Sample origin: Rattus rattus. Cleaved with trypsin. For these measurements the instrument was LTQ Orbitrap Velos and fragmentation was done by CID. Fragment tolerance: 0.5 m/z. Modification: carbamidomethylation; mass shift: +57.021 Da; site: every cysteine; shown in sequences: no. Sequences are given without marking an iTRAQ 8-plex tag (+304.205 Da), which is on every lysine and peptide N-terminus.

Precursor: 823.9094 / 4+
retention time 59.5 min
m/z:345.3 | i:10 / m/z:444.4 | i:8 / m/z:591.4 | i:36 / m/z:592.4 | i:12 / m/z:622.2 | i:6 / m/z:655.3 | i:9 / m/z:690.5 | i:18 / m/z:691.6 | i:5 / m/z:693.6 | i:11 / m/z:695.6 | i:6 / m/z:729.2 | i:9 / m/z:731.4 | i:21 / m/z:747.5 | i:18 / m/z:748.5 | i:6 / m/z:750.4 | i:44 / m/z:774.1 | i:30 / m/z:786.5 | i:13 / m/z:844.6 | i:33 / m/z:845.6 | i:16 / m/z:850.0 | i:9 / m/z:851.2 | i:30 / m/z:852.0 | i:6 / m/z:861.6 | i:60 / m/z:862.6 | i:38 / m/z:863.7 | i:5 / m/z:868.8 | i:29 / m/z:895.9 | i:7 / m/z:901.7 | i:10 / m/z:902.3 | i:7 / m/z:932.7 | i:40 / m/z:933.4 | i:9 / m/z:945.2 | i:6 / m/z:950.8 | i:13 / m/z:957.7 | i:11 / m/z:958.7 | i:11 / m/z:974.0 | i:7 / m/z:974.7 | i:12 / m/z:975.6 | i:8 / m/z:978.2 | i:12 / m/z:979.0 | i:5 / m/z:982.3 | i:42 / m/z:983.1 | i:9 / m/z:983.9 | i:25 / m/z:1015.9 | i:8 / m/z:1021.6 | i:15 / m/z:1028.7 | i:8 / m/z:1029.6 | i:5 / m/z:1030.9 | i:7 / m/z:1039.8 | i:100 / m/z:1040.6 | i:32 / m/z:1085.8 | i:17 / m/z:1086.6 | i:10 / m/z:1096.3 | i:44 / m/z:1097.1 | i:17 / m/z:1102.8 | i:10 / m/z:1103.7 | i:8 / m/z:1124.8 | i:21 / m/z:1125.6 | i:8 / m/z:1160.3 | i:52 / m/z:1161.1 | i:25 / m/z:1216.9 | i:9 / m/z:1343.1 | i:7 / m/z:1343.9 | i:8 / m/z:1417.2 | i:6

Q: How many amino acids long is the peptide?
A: Peptide length = 27 residues.

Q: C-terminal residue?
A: The residue is arginine (R).

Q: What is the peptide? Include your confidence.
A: NCGSFTREEADEYVDIGALNGVFVLGR
Chance of being right: 0.99

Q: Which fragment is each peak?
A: 345.3 (y3); 444.4 (y4); 591.4 (y5); 592.4 (y5 M+1); 690.5 (y6); 691.6 (y6 M+1); 693.6 (b9++); 729.2 (b10++); 747.5 (y7); 748.5 (y7 M+1); 786.5 (b11++); 851.2 (b12++); 861.6 (y8 or y16++); 932.7 (b13++); 974.7 (y9); 975.6 (y9 M+1); 982.3 (b14++); 1028.7 (y10-NH3); 1029.6 (y10-NH3 M+1); 1039.8 (b15++); 1085.8 (y11-NH3); 1086.6 (y11-NH3 M+1); 1096.3 (b16++); 1102.8 (y11); 1103.7 (y11 M+1); 1124.8 (b17++); 1160.3 (b18++); 1216.9 (b19++)